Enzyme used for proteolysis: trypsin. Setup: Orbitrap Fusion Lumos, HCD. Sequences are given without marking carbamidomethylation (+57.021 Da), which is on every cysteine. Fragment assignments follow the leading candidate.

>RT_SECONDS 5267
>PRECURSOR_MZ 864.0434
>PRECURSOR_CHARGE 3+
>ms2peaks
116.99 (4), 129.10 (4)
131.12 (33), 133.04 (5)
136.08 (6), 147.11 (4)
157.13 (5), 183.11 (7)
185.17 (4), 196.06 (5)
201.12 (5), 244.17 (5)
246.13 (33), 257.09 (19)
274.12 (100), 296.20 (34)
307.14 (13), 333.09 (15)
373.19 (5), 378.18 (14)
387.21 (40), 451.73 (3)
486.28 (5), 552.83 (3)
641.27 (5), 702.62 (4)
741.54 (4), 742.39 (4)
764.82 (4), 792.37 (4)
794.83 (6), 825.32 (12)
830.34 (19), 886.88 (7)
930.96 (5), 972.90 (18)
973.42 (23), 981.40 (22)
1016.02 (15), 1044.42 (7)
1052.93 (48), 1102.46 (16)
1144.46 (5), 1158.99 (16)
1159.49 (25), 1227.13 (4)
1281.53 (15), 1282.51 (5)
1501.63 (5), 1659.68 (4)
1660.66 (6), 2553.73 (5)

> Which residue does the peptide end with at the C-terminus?
Lysine, K.

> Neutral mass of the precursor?
Evaluating 3 × (m/z − 1.00728) gives 2589.108 Da.

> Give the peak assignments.
* 147.11 = y1 +K
* 307.14 = y2 +C
* 378.18 = y3 +A
* 825.32 = y7
* 981.40 = y9 +GV
* 1144.46 = y10 +Y
* 1281.53 = y11 +H
* 641.27 = y11^2+
* 1501.63 = y13 +GY
* 794.83 = y14^2+ +S
* 1659.68 = y15 +A
* 830.34 = y15^2+
* 886.88 = y16^2+ +I
* 972.90 = y18^2+ +GD
* 1052.93 = y19^2+ +C
* 1102.46 = y20^2+ +V
* 1158.99 = y21^2+ +L
* 274.12 = b2 +LC
* 387.21 = b3 +L
* 486.28 = b4 +V
* 129.10 = y1-H2O
* 1044.42 = y19-NH3^2+
* 246.13 = a2
* 333.09 = CGD internal
* 373.19 = CLV internal
* 133.04 = imm. C(cam)
* 136.08 = imm. Y
* 1159.49 = y21^2+ 13C

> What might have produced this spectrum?
1) LCLVCGDIASGYHYGVASCEACK - 99%

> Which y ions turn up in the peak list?
y1, y2, y3, y7, y9, y10, y11, y13, y14, y15, y16, y18, y19, y20 and y21.

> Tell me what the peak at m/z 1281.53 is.
Peak m/z 1281.53 -> y11: the last 11 residues (HYGVASCEACK), charge 1+.

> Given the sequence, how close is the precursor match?
Calc. m/z 864.0446, error -1.4 ppm.

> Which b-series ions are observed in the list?
b2, b3 and b4.